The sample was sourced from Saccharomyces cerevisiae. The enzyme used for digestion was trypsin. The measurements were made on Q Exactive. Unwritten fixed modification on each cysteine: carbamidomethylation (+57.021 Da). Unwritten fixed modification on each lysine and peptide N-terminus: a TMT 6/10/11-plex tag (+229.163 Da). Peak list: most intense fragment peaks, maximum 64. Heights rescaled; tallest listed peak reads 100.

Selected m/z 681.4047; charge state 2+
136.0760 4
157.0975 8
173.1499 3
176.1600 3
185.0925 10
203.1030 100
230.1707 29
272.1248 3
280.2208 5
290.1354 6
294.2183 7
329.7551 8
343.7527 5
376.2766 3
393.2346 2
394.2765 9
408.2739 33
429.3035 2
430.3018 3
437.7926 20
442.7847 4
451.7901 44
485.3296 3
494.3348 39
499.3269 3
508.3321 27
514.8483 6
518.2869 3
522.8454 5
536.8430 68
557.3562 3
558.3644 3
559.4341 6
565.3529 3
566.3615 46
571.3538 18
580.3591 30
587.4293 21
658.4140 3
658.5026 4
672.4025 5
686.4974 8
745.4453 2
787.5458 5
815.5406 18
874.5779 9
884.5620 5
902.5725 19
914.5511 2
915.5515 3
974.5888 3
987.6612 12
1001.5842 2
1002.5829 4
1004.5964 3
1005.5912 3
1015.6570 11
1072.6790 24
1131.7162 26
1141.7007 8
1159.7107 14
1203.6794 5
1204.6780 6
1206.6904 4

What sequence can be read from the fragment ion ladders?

The precursor ion (m/z 681.4047, charge 2+) has a neutral mass of 1360.795 Da.

Reading the b ions from the N-terminus, with a proton (1.007) as the start:
b1 587.4293: +586.4220 = K(+229.16) with the terminal +229.16
b2 686.4974: +99.0681 = V
b3 815.5406: +129.0432 = E
b4 902.5725: +87.0319 = S
b5 1015.6570: +113.0845 = L/I
b6 1072.6790: +57.0220 = G
b7 1159.7107: +87.0317 = S
The gap from the last b ion to the whole peptide (MH+, less water) is 184.08, which corresponds to a gap that may be P + S (this step gives no order)

The steps fix KVESLGS<gap 184.08>, where a mass stands for residues that they leave open. L stands for leucine or isoleucine, which have the same mass.

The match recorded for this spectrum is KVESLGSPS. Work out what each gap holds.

PS weighs 184.085, for the gap of 184.08.
Calculated mass 1360.797 Da; observed 1360.795 Da.

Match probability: 99%
Assigned peaks:
y2	203.1030
b6++	536.8430
b4++	451.7901
b7++	580.3591
tag ion	230.1707
b5++	508.3321
a7	1131.7162
b6	1072.6790
b1	587.4293
b4	902.5725
b7-H2O++	571.3538
b3	815.5406
b7	1159.7107
a5	987.6612
b5	1015.6570
y2-H2O	185.0925
a4	874.5779
b7-H2O	1141.7007
b2	686.4974
y3	290.1354
a1	559.4341
a3	787.5458
b4-H2O	884.5620
parent-H2O++	672.4025
a2	658.5026
b4-H2O++	442.7847
y3-H2O	272.1248
b5-H2O++	499.3269